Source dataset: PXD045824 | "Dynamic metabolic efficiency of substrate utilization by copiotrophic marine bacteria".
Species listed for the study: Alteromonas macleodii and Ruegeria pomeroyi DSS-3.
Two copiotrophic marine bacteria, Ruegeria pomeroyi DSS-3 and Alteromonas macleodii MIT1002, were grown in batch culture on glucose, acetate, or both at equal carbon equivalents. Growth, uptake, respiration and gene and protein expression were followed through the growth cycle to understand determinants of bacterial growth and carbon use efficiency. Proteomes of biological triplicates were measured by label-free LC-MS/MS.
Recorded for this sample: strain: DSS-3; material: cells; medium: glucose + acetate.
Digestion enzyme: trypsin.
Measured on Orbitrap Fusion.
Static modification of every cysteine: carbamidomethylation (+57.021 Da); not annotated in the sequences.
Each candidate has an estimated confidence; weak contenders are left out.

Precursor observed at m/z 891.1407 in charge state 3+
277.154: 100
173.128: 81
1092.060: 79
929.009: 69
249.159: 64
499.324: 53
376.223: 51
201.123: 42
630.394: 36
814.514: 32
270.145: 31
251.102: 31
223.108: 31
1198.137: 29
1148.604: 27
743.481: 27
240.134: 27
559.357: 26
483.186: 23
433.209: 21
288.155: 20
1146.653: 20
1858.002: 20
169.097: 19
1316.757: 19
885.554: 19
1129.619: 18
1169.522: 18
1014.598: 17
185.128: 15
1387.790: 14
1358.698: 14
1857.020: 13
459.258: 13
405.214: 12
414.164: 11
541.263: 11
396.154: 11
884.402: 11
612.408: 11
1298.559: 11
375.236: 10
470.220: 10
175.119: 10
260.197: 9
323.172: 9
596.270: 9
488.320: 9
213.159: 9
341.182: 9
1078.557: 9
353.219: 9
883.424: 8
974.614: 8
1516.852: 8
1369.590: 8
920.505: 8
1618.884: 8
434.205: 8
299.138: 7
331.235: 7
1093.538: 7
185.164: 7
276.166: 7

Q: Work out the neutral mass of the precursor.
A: Mass (neutral) 2670.400 Da, computed as (m/z − 1.00728) × 3.

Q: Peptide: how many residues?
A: The peptide is 25 residues long.

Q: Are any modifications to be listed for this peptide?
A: Negative.

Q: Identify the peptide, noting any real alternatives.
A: YLVLPMRPEGSEGLDEAALAALVTR
How sure: secure, 99%

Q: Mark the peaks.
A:
m/z 175.119: y1
m/z 276.166: y2
m/z 375.236: y3
m/z 488.320: y4
m/z 559.357: y5
m/z 630.394: y6
m/z 743.481: y7
m/z 814.514: y8
m/z 885.554: y9
m/z 1014.598: y10
m/z 1129.619: y11
m/z 1092.060: y21 2+
m/z 1148.604: y22 2+
m/z 1198.137: y23 2+
m/z 277.154: b2
m/z 376.223: b3
m/z 249.159: a2
m/z 185.128: internal AL
m/z 185.164: internal LV-CO
m/z 213.159: internal LV
Further peaks fit a co-eluting peptide: SISYYSIPAATEAGLGDFSKLPAALK, charge 3, m/z 890.80; its peaks: b2 201.123, y2 260.197, b3 288.155, y3 331.235, y5 499.324, y6 612.408, y11 1146.653, y13 1316.757, y14 1387.790, y19 1857.020